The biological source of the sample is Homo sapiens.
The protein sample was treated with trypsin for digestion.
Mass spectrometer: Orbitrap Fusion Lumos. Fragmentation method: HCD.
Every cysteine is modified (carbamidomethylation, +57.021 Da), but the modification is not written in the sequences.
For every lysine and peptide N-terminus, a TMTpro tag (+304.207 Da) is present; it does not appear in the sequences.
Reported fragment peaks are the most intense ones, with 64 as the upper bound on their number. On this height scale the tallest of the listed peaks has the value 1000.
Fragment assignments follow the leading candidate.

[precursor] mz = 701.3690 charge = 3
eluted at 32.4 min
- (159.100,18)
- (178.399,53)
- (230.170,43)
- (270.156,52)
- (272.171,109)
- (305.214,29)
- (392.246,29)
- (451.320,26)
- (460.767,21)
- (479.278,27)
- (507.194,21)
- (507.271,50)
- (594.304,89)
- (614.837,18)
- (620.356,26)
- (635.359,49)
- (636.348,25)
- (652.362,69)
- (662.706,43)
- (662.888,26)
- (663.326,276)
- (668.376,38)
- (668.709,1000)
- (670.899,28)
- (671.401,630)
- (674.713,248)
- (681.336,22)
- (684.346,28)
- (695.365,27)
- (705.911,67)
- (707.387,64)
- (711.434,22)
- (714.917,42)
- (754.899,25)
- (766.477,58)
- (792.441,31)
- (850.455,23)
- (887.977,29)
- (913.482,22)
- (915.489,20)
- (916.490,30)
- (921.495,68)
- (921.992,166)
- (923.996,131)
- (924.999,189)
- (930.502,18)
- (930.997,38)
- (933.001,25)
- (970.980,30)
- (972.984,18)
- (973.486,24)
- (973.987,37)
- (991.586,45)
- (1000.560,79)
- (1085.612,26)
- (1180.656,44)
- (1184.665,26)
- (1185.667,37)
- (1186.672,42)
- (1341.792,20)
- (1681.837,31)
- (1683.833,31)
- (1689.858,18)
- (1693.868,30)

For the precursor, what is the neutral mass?
The expression (m/z − 1.00728) × 3 evaluates to 2101.085 Da.

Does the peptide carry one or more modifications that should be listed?
Yes, it carries phosphorylation on S4.

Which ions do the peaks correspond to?
* 451.320 = y1 +K
* 766.477 = y4 +PAF
* 991.586 = y6 +PQ
* 1341.792 = y9 +PPR
* 671.401 = y9^2
* 754.899 = y10^2 +S(ph)
* 392.246 = b1 +S
* 479.278 = b2 +S
* 594.304 = b3 +D
* 662.888 = y9-NH3^2
* 705.911 = y10-H3PO4^2
* 663.326 = b4-H3PO4
* 507.271 = b7-H3PO4^2
* 668.709 = precursor-H3PO4^3
* 695.365 = precursor-H2O^3
* 305.214 = tag ion

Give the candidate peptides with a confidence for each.
SSDS(ph)PPRPQPAFK
Confidence: 99%

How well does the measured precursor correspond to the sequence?
The calculated m/z comes out at 701.3691, for an error of -0.1 ppm.

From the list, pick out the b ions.
b1, b2 and b3.

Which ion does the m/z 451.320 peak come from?
m/z 451.320: y1, the last residue (K), charge 1+.

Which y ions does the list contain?
y1, y4, y6, y9 and y10.